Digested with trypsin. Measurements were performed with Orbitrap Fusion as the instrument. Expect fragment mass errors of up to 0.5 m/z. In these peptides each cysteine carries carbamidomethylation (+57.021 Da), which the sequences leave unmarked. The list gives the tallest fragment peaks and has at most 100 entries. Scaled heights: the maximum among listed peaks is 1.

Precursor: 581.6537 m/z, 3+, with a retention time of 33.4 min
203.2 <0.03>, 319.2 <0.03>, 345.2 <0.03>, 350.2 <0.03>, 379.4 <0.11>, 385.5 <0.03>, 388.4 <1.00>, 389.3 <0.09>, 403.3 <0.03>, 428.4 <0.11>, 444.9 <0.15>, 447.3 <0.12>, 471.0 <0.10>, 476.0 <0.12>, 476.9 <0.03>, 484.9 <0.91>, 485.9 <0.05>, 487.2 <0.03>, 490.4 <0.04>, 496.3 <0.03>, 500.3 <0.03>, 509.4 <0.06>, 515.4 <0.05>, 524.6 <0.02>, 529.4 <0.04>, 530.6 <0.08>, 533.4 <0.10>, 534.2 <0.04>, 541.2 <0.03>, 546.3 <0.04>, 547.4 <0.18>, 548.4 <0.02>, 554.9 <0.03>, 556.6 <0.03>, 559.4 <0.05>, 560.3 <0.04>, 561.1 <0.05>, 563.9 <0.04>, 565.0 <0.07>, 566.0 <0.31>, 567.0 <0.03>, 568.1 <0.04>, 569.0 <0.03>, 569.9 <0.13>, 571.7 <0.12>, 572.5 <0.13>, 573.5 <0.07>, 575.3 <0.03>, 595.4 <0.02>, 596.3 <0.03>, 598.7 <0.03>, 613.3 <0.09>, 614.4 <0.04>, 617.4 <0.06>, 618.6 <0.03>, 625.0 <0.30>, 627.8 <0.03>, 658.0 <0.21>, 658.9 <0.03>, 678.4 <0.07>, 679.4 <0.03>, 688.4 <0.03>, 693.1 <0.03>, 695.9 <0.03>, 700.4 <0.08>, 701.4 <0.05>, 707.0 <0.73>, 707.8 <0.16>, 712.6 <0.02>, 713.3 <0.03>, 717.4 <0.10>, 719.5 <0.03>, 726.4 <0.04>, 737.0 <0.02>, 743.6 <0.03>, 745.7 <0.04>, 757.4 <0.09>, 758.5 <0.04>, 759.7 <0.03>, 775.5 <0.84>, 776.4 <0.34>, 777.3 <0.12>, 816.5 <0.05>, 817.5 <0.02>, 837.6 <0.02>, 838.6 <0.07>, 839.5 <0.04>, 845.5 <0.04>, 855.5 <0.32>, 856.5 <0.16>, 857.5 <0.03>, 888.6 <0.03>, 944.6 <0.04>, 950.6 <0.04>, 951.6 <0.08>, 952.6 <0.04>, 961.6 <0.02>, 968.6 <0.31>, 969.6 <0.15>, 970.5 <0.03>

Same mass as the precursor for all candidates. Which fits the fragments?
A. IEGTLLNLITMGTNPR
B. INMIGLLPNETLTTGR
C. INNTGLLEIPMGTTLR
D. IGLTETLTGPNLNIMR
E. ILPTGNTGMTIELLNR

Option C, INNTGLLEIPMGTTLR. Tally of matched b and y ions: 5 for A, 6 for B, 17 for C, 5 for D and 5 for E.

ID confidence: confident
Matched peaks:
y7++ 388.4
b8++ 428.4
y8++ 444.9
b9-H2O++ 476.0
b9++ 484.9
y4+ 490.4
b10++ 533.4
y5+ 547.4
y5+ isotope 548.4
y10++ 566.0
b6+ 613.3
b6+ isotope 614.4
y6+ 678.4
y6+ isotope 679.4
b7+ 726.4
y7-H2O+ 757.4
y7+ 775.5
y7+ isotope 776.4
b8+ 855.5
b8+ isotope 856.5
y8+ 888.6
b9+ 968.6
b9+ isotope 969.6